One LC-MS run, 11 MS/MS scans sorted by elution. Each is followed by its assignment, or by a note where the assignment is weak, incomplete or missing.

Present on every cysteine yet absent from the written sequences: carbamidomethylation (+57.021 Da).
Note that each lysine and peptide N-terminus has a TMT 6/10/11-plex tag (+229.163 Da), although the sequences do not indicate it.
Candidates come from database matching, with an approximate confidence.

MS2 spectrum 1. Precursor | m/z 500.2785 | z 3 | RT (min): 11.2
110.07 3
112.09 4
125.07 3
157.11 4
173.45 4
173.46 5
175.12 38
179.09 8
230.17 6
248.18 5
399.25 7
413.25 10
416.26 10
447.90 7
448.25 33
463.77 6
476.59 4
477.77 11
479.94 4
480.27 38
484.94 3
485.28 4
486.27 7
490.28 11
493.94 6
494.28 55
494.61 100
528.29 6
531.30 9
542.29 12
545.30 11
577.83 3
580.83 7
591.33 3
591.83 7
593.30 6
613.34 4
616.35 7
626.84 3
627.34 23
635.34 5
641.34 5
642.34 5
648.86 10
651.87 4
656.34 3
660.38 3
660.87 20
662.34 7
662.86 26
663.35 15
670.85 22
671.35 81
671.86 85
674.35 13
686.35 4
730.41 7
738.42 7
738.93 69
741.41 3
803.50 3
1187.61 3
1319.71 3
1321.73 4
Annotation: none
Hits: unidentified

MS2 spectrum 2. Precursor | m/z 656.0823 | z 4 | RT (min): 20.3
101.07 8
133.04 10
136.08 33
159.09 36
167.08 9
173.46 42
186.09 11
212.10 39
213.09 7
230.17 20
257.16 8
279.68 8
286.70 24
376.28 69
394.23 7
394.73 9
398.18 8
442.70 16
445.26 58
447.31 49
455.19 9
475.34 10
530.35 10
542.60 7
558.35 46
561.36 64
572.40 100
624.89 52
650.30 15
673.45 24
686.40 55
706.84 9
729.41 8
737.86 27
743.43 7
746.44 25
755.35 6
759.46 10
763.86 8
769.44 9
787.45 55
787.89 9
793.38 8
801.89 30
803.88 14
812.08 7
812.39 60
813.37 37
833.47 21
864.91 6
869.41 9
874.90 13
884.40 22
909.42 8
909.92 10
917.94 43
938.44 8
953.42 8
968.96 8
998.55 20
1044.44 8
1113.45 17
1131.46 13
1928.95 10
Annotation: [(101.07, "immonium Q"), (159.09, "immonium W"), (186.09, "internal GQ"), (212.10, "internal PN"), (230.17, "intact tag"), (376.28, "y1"), (445.26, "b2"), (447.31, "y2"), (530.35, "a3"), (558.35, "b3"), (561.36, "y3"), (686.40, "b4"), (706.84, "y10^2+"), (729.41, "y5-17"), (746.44, "y5"), (755.35, "y11-17^2+"), (759.46, "a5"), (763.86, "y11^2+"), (769.44, "b5-18"), (787.45, "b5"), (803.88, "y12-17^2+"), (812.39, "y12^2+"), (833.47, "y6"), (869.41, "y13^2+"), (909.42, "y14-17^2+"), (909.92, "y14-17^2+ 13C"), (917.94, "y14^2+"), (998.55, "b7")]
Hits:
1. SQIQTPNPNQDQWSGQNAK plus a sodium ion in place of a proton (+21.982 Da), site not determined - strong

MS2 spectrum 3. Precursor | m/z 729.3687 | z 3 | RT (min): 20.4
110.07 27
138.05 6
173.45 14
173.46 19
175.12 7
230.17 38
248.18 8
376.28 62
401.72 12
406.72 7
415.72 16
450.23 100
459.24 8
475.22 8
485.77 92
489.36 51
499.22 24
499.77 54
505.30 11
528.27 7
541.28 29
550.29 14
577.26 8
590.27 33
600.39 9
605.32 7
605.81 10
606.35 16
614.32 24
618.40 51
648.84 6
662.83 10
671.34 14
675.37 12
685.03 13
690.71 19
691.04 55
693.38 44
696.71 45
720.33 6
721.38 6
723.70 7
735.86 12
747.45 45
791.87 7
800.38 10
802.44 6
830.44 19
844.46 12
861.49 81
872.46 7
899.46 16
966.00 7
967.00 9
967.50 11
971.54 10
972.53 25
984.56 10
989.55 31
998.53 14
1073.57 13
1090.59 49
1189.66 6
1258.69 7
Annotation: none
Hits: no confident match

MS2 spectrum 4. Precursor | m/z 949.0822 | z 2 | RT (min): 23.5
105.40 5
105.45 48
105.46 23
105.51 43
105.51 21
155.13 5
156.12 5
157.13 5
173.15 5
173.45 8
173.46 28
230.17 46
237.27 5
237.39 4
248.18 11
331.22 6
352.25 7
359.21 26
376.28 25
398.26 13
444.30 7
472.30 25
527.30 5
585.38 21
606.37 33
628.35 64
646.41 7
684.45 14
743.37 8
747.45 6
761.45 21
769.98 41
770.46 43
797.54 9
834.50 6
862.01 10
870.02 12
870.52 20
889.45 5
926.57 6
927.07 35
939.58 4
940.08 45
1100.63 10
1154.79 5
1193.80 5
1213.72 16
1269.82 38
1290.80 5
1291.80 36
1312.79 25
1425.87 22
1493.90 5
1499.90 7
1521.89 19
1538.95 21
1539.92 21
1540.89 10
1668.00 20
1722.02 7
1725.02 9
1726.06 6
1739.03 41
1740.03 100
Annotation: [(230.17, "intact tag"), (331.22, "a1"), (359.21, "b1"), (376.28, "y1"), (444.30, "a2"), (472.30, "b2"), (527.30, "y2"), (585.38, "b3"), (628.35, "y3"), (684.45, "b4"), (743.37, "y4"), (761.45, "b9^2+"), (769.98, "y9^2+"), (797.54, "b5"), (940.08, "precursor-18^2+"), (1100.63, "y5"), (1154.79, "b6"), (1213.72, "y6"), (1269.82, "b7"), (1312.79, "y7"), (1425.87, "y8"), (1493.90, "a9"), (1521.89, "b9"), (1538.95, "y9")]
Hits:
1. EIIVIKDTEK, carrying a sodium ion in place of a proton (+21.982 Da) at an undetermined site - strong

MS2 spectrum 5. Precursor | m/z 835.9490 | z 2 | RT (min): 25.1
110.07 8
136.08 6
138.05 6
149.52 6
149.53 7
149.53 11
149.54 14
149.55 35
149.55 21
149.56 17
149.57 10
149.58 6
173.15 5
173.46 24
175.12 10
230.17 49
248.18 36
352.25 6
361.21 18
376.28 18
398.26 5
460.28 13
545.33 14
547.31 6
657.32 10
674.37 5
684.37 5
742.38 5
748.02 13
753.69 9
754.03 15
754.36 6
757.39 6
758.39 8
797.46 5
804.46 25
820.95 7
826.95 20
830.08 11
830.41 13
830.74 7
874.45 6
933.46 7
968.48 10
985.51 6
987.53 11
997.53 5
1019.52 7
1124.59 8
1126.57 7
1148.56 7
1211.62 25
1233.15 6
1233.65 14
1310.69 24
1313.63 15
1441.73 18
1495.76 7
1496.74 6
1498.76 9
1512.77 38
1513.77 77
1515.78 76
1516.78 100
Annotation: none
Hits: unidentified

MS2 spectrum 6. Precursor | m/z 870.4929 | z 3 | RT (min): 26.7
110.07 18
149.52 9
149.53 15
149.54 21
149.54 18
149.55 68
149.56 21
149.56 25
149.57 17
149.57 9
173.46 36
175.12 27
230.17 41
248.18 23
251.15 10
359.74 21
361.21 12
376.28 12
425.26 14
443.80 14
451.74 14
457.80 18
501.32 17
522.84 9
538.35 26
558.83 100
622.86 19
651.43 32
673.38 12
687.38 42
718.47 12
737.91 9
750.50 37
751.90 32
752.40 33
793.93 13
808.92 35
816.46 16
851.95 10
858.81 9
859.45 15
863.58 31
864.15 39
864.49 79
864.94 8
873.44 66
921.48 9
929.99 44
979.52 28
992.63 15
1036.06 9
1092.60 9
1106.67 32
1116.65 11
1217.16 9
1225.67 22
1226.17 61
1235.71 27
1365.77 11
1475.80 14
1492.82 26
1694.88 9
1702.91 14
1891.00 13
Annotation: [(110.07, "immonium H"), (175.12, "y1"), (230.17, "intact tag"), (251.15, "internal LH"), (359.74, "b2^2+"), (361.21, "b1"), (425.26, "y3"), (457.80, "b4^2+"), (501.32, "b5^2+"), (538.35, "y4"), (558.83, "b6^2+"), (622.86, "b7^2+"), (651.43, "y5"), (687.38, "b8^2+"), (718.47, "b2"), (737.91, "y12-18^2+"), (750.50, "y6"), (751.90, "b9^2+"), (752.40, "b9^2+ 13C"), (808.92, "b10^2+"), (863.58, "y7"), (864.15, "precursor-18^3+"), (864.49, "precursor-17^3+"), (864.94, "b11-17^2+"), (873.44, "b11^2+"), (929.99, "b12^2+"), (979.52, "b13^2+"), (992.63, "y8"), (1036.06, "b14^2+"), (1092.60, "b15^2+"), (1106.67, "y9"), (1116.65, "b6"), (1235.71, "y10"), (1492.82, "y12"), (1694.88, "y14"), (1891.00, "y16")]
Hits:
1. MKPVSDQEENELVILHLR with an M+1 precursor - very strong
Mods: only the fixed ones
Share of listed intensity explained: 66%
Cleavages seen: 15 of 17

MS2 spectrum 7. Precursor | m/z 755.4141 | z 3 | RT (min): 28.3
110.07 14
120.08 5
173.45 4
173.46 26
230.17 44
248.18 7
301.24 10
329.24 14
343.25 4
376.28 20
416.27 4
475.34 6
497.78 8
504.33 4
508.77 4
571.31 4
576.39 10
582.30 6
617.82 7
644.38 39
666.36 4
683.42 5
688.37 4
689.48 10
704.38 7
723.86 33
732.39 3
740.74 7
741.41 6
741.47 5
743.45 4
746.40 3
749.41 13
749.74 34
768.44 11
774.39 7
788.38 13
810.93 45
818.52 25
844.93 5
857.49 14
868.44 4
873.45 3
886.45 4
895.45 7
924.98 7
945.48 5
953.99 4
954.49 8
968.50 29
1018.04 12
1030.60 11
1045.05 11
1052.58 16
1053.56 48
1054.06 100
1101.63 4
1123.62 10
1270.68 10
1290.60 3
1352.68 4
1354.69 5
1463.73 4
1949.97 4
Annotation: none
Hits: unknown

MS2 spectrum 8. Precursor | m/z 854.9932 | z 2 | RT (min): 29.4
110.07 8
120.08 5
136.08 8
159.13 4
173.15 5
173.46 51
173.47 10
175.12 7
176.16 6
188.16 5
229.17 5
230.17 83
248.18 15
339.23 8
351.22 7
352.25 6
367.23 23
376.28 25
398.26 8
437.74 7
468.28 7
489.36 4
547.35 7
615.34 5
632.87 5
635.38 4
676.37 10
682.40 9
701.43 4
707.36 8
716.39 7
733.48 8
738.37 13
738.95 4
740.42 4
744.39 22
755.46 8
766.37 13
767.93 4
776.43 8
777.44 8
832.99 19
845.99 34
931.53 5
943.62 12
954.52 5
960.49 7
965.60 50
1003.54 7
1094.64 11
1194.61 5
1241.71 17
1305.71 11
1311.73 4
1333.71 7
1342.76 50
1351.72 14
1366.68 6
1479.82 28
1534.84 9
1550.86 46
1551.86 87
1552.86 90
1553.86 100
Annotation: [(110.07, "immonium H"), (120.08, "immonium F"), (230.17, "intact tag"), (339.23, "a1"), (367.23, "b1"), (376.28, "y1"), (468.28, "b2"), (489.36, "y2"), (615.34, "b3"), (733.48, "y4"), (738.37, "a4"), (766.37, "b4"), (845.99, "precursor-18^2+"), (943.62, "y6"), (1094.64, "y7"), (1241.71, "y8"), (1305.71, "a9"), (1333.71, "b9"), (1342.76, "y9")]
Hits:
1. HTFEPLPFLK with a sodium ion in place of a proton (+21.982 Da) (unlocalised) - strong

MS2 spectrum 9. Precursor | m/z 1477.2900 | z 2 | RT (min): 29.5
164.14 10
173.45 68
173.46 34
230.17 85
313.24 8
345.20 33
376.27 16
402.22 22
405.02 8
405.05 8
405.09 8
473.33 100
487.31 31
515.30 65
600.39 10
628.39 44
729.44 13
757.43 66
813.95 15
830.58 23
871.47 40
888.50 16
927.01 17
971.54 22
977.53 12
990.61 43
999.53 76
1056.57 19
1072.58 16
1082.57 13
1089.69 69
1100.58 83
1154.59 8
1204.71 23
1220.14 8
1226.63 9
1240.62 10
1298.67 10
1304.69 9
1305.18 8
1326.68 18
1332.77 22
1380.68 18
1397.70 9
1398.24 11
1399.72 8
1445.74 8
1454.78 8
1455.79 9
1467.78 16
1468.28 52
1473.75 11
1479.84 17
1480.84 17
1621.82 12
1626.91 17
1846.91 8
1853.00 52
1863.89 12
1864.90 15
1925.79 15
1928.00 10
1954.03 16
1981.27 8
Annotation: [(230.17, "intact tag"), (345.20, "b1"), (376.27, "y1"), (402.22, "b2"), (473.33, "y2"), (487.31, "a3"), (515.30, "b3"), (600.39, "a4"), (628.39, "b4"), (729.44, "a5"), (757.43, "b5"), (813.95, "y9^2+"), (830.58, "y3"), (871.47, "b6"), (927.01, "y11^2+"), (971.54, "a7"), (977.53, "y12^2+"), (990.61, "y4"), (999.53, "b7"), (1072.58, "a8"), (1082.57, "b8-18"), (1089.69, "y5"), (1100.58, "b8"), (1154.59, "y15-17^2+"), (1204.71, "y6"), (1240.62, "b17^2+"), (1304.69, "y18^2+"), (1326.68, "b10"), (1332.77, "y7"), (1445.74, "a11"), (1467.78, "precursor-18^2+"), (1468.28, "precursor-17^2+"), (1473.75, "b11"), (1479.84, "y8"), (1480.84, "y8 13C"), (1626.91, "y9"), (1853.00, "y11"), (1863.89, "b14"), (1864.90, "b14 13C"), (1954.03, "y12")]
Hits:
1. DGLLENQTPEFFQDVCKPK with an M+1 precursor - very strong
Mods: only the fixed ones
Share of listed intensity explained: 79%
Cleavages seen: 17 of 18

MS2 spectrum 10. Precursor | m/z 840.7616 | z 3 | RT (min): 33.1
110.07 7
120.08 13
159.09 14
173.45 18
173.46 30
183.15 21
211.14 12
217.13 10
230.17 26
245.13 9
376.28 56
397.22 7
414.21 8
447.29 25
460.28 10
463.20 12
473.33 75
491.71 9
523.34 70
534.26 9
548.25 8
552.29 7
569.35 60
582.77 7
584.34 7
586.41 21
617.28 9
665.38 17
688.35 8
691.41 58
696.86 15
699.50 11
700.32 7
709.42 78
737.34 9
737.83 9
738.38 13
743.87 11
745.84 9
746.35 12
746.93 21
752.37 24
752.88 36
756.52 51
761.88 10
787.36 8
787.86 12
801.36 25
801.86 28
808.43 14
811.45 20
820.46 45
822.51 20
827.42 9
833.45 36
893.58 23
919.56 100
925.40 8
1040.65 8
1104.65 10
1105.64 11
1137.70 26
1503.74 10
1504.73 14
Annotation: [(120.08, "immonium F"), (159.09, "immonium W"), (230.17, "intact tag"), (376.28, "y1"), (397.22, "internal PLW"), (414.21, "b5-98^2+"), (460.28, "y5^2+"), (463.20, "b5^2+"), (491.71, "b6^2+"), (523.34, "y2"), (548.25, "b7^2+"), (582.77, "b8-18^2+"), (584.34, "b3-98"), (688.35, "b11-98^2+"), (691.41, "y3-18"), (709.42, "y3"), (737.34, "b11^2+"), (752.37, "b12-98^2+"), (752.88, "b12-98^2+ 13C"), (801.36, "b12^2+"), (801.86, "b12^2+ 13C"), (822.51, "y4"), (827.42, "b5-98"), (919.56, "y5"), (925.40, "b5"), (1104.65, "y7"), (1503.74, "b12-98"), (1504.73, "b12-98 13C")]
Hits:
1. RES[Phospho]QDGLSSFGQPLWFK - strong
Mods: phosphorylation on S3
Share of listed intensity explained: 49%
Cleavages seen: 10 of 16

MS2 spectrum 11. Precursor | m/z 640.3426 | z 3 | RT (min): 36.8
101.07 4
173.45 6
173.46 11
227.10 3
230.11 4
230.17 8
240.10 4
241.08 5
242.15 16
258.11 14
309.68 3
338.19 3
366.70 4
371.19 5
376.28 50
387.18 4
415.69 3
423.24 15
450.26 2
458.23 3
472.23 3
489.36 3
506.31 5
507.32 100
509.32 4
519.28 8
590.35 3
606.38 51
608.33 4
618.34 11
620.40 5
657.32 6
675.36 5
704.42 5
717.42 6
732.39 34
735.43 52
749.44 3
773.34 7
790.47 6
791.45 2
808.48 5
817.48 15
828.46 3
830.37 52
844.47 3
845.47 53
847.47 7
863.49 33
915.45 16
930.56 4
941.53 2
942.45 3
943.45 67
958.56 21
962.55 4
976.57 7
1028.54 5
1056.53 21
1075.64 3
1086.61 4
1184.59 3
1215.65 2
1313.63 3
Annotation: [(101.07, "immonium Q"), (230.11, "internal QE-28"), (230.17, "intact tag"), (240.10, "internal QE-18"), (242.15, "internal LQ"), (258.11, "internal QE"), (371.19, "internal LQE"), (376.28, "y1"), (423.24, "y5-18^2+"), (450.26, "b2"), (507.32, "y2"), (519.28, "b3-98"), (606.38, "y3"), (618.34, "b4-98"), (675.36, "b5-98"), (717.42, "y4-18"), (732.39, "b6-98"), (735.43, "y4"), (773.34, "b5"), (830.37, "b6"), (845.47, "b7-98"), (863.49, "y5"), (915.45, "a7"), (943.45, "b7"), (958.56, "b8-98"), (976.57, "y6"), (1028.54, "a8"), (1056.53, "b8"), (1086.61, "b9-98"), (1184.59, "b9"), (1215.65, "b10-98"), (1313.63, "b10")]
Hits:
1. GYS[Phospho]VGGLLQEVMK - very strong
Mods: phosphorylation on S3
Share of listed intensity explained: 83%
Cleavages seen: 9 of 12

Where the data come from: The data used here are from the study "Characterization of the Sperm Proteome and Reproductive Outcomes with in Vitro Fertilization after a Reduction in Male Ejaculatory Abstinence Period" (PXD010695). The sample is from Homo sapiens. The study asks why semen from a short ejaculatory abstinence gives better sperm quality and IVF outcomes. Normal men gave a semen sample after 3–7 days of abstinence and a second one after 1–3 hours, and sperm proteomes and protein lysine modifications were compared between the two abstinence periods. Sample details: material: sperm from semen; clinical group: normal. Peptides were produced with trypsin as the protease. Spectra were acquired by HCD fragmentation; the instrument was Orbitrap Fusion.